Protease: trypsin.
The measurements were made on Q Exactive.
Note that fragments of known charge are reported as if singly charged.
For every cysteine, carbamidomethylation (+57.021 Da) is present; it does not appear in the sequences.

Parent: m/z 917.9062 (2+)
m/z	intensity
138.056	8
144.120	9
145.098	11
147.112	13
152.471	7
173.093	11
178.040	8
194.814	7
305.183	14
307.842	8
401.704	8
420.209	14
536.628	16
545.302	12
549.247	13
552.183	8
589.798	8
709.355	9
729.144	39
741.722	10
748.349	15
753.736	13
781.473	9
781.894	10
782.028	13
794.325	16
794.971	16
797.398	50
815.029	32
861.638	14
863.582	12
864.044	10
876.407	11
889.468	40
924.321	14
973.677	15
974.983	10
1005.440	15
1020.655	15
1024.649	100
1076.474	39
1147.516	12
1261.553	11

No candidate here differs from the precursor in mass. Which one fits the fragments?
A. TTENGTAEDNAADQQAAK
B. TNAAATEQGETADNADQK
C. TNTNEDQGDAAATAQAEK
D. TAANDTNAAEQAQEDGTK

D; TAANDTNAAEQAQEDGTK. Matching b and y ions: 2 for A, 1 for B, 1 for C and 11 for D.

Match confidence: 0.99
Interpreted peaks: 145.098: a2, 147.112: y1, 173.093: b2, 305.183: y3, 420.209: y4, 549.247: y5, 748.349: y7, 876.407: y8, 1005.440: y9, 1076.474: y10, 1147.516: y11, 1261.553: y12